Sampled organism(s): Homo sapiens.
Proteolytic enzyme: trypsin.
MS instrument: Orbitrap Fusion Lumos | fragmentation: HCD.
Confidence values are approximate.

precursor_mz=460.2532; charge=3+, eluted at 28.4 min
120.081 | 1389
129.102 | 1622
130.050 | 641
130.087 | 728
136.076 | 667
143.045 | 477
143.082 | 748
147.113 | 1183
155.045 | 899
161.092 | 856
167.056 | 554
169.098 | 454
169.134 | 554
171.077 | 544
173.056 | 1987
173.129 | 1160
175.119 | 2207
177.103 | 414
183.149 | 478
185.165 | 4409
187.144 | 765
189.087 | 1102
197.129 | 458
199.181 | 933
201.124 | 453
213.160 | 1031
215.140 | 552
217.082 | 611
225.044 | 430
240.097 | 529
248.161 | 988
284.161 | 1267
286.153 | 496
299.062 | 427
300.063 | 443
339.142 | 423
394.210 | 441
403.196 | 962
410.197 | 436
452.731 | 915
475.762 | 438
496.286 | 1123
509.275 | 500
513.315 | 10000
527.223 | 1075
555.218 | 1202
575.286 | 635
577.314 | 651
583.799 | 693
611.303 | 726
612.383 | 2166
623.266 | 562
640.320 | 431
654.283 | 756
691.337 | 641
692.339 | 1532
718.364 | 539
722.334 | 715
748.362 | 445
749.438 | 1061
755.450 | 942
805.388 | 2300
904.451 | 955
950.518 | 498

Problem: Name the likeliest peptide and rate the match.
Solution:
* VLTDSNHVPLQR | 99%

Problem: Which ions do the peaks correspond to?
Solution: y1+ +R at 175.12; y4+ +PLQ at 513.32; y5+ +V at 612.38; y6+ +H at 749.44; y8+ +SN at 950.52; y8++ at 475.76; y10++ +TD at 583.80; b2+ +VL at 213.16; y2-NH3+ at 286.15; y4-NH3+ at 496.29; y10-NH3++ at 575.29; a2+ at 185.17; internal SNH at 339.14

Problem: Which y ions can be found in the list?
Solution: y1, y4, y5, y6, y8 and y10.

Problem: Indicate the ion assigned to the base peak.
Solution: Ion y4+ is the peak at m/z 513.315: the last 4 residues (PLQR), charge 1+.